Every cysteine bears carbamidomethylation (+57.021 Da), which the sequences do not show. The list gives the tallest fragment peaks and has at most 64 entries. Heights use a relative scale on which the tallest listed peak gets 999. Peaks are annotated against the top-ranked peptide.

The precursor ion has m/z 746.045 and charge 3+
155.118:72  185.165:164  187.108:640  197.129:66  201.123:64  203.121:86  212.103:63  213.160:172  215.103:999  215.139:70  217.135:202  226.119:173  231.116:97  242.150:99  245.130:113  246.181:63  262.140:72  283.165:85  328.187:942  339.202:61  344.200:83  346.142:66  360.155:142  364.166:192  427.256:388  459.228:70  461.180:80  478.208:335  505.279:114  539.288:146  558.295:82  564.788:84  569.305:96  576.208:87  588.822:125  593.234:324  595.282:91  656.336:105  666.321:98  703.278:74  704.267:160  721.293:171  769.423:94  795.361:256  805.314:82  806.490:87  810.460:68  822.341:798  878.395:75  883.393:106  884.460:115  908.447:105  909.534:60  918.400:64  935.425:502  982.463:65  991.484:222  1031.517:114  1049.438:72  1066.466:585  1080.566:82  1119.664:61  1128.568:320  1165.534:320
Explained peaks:
246.18 y2
569.31 y5
656.34 y6
769.42 y7
1031.52 y9
1128.57 y10
564.79 y10 2+
215.14 b2
595.28 b5
666.32 b6
795.36 b7
908.45 b8
197.13 b2-H2O
991.48 b9-H2O
Putative peptide: LTNHEAELTVPFDISHGEVK
Confidence in the match: low, 50%
Runners-up: LTNHEAELTVPFDLSHGEVK, low, 50%
The I/L forms fit the peaks equally well.
Measured neutral mass: 2235.113 Da

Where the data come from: The origin of the sample is Staphylococcus aureus. Experimental condition: strain: SA191REV (sequence type 239); material: cells; medium: LB. Proteins were digested with trypsin. Analysis was carried out on Q Exactive HF.